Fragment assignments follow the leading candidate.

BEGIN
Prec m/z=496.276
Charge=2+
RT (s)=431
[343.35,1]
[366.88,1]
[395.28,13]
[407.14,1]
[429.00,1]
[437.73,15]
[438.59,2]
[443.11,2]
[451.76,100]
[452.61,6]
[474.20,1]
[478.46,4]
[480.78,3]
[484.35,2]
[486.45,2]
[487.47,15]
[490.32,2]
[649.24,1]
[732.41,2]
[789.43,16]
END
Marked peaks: b6 (789.43), prec-H2O++ (487.47), b5 (732.41)
Peptide call: [TMT6plex]-IAGNM[Oxidation]GLA (0.90)
Modifications: a TMT 6/10/11-plex tag on the N-terminus and oxidation on M5; Bonds covered: 2 of 7; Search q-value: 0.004; Protein: Sterol carrier protein 2 (Scp2, P32020); Residues: 525-532; Species: Mus musculus; Neutral mass: 990.537 Da; Order not fixed by the main ion series: I1-M5, L7-A8

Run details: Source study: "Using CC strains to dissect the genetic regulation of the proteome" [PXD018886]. Taxon: Mus musculus. Liver proteomes from male and female mice of 58 Collaborative Cross inbred strains were profiled to study genetic and sex regulation of protein abundance and map protein QTLs. Samples were multiplexed in twelve TMT11plex sets with a pooled reference channel, each fractionated before LC-MS/MS. The protein sample was treated with trypsin for digestion. Spectra were acquired by CID fragmentation; the instrument was Orbitrap Fusion Lumos. Low-resolution MS/MS; allow 0.5 m/z on fragment masses.